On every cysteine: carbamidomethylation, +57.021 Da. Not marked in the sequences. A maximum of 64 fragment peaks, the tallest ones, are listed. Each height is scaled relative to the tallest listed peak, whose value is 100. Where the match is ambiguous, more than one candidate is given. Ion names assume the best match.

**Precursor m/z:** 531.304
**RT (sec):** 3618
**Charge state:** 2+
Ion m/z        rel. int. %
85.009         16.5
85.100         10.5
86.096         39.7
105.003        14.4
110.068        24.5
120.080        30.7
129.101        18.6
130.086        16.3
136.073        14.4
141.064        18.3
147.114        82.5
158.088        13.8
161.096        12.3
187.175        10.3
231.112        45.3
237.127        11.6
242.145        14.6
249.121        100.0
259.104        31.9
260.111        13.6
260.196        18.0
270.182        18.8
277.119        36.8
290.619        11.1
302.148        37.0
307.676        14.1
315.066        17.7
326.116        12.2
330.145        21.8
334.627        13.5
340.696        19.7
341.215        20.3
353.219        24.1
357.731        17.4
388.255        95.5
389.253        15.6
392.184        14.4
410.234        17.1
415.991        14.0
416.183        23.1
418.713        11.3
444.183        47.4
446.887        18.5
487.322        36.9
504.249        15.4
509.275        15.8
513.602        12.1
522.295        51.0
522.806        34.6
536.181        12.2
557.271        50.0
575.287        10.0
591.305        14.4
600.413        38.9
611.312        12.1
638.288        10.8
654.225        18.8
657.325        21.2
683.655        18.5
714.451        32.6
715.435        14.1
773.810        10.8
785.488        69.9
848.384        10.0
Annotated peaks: 86.10 -> L/I immonium; 120.08 -> F immonium; 129.10 -> y1-H2O; 130.09 -> y1-NH3; 147.11 -> y1; 249.12 -> a2; 259.10 -> b2-H2O; 260.20 -> y2; 270.18 -> int LVG; 277.12 -> b2; 330.15 -> b3-H2O; 357.73 -> y7++; 388.26 -> y4; 444.18 -> b4-H2O; 487.32 -> y5; 522.30 -> p-H2O++; 557.27 -> b5-H2O; 575.29 -> b5; 600.41 -> y6; 657.33 -> b6-NH3; 714.45 -> y7; 785.49 -> y8
Call: EFANLVGAIK (very strong, 99%)
PTMs: none | Formula: C49H80N12O14 | Theoretical neutral mass: 1060.5917 Da | Explained intensity: 56% | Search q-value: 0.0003 | Neutral mass: 1060.593 Da | Residues whose order the peaks leave open: E1-F2, G7-A8

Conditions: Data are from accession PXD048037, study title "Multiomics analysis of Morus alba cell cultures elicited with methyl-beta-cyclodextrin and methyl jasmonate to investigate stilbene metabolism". The sample analysed here came from Morus alba. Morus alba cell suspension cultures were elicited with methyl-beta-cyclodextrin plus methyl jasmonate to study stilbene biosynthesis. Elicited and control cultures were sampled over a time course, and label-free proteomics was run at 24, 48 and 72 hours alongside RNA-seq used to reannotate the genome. Conditions of this sample: material: suspension culture cells; extract: total protein, phenol extraction, tryptic digest; treatment: control (unelicited); time: 72 h. Enzyme used for proteolysis: trypsin. Instrument: 6550 iFunnel Q-TOF LC/MS, CID.